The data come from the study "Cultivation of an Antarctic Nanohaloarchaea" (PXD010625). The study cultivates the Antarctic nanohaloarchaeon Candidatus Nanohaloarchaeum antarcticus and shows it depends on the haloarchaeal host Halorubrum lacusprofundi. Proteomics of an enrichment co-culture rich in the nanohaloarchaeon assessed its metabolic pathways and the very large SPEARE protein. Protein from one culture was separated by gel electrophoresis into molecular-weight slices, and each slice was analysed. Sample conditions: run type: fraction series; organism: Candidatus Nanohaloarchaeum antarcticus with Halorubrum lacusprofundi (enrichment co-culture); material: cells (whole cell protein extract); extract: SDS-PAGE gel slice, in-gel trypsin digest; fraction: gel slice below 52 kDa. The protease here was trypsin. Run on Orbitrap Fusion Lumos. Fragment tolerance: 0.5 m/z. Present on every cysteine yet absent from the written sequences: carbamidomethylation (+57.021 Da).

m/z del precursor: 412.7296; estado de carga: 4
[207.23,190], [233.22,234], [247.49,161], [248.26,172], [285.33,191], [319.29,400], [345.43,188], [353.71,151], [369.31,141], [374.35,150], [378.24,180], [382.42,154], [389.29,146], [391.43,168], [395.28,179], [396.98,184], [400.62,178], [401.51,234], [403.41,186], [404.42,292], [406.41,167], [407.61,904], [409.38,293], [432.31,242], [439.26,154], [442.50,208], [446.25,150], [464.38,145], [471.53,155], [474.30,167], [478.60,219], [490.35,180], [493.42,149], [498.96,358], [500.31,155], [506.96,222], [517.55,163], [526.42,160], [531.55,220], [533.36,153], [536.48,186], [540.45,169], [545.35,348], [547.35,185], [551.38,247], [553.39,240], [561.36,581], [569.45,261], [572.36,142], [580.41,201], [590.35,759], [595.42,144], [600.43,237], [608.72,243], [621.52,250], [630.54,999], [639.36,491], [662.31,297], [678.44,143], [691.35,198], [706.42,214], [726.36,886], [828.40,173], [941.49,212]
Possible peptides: {"KFLTSDHLHHIATK": "almost certain"}
Mods: none; Molecular formula: C75H118N22O20; Theoretical neutral mass: 1646.8893 Da; Bond coverage: 7 of 13; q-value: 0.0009; Order not fixed by the main ion series: K1-L3, D6-L8, A12-K14
Assigned peaks:
319.29  y3
432.31  y4
569.45  y5
706.42  y6
536.48  y9^2
630.54  y11^2
389.29  b3
490.35  b4
540.45  b9^2
551.38  y5-H2O
248.26  y2 or a2
406.41  b7-H2O^2 or b10^3